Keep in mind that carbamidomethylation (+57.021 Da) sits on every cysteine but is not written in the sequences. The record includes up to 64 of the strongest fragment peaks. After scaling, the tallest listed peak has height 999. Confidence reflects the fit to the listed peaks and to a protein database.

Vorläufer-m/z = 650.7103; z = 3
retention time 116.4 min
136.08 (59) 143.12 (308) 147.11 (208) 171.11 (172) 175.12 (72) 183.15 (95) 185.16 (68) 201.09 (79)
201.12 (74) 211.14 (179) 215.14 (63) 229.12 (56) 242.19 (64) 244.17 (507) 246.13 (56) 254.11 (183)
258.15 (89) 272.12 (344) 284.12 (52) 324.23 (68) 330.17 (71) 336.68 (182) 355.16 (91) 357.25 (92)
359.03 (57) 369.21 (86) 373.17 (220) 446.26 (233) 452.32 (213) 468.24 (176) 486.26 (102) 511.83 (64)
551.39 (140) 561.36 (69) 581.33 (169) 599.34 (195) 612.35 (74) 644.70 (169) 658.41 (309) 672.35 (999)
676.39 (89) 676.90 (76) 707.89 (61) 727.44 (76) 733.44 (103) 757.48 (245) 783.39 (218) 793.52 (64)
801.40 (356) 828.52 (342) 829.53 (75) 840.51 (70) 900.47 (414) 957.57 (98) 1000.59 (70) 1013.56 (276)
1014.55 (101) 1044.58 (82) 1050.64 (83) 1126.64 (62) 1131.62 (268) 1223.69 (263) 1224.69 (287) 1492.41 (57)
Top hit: [Acetyl]-KDTVIKPLLVEPEGLEK
ID confidence: 99%
Formula: C89H152N20O28 | Monoisotopic mass: 1949.1085 Da | Precursor mass error: +0.3 ppm | Bond coverage: 11 of 16 | From protein: Alpha-2-macroglobulin (A2M, P01023) | Location: 896-912 | Protein's organism: Homo sapiens | Neutral mass: 1949.109 Da
Explained peaks: [(147.11, "y1"), (446.26, "y4"), (672.35, "y6"), (336.68, "y6++"), (801.40, "y7"), (900.47, "y8"), (1013.56, "y9"), (1126.64, "y10"), (1223.69, "y11"), (612.35, "y11++"), (676.39, "y12++"), (171.11, "b1"), (486.26, "b4"), (599.34, "b5"), (727.44, "b6"), (1050.64, "b9"), (783.39, "y7-H2O"), (468.24, "b4-H2O"), (581.33, "b5-H2O"), (143.12, "a1"), (258.15, "a2"), (644.70, "prec-H2O+++"), (183.15, "PL-CO internal"), (201.12, "TV internal"), (211.14, "PL internal"), (229.12, "VE internal"), (242.19, "IK internal"), (324.23, "PLL internal"), (452.32, "IKPL internal"), (1224.69, "y11 iso1")]

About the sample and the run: Sample from Homo sapiens. Recorded for this sample: strain: OVCAR3; material: exosomes from cell culture; health: epithelial ovarian cancer; method: Q Exactive LC-MS/MS. Proteins were subjected to digestion with trypsin. Dissociation method: HCD.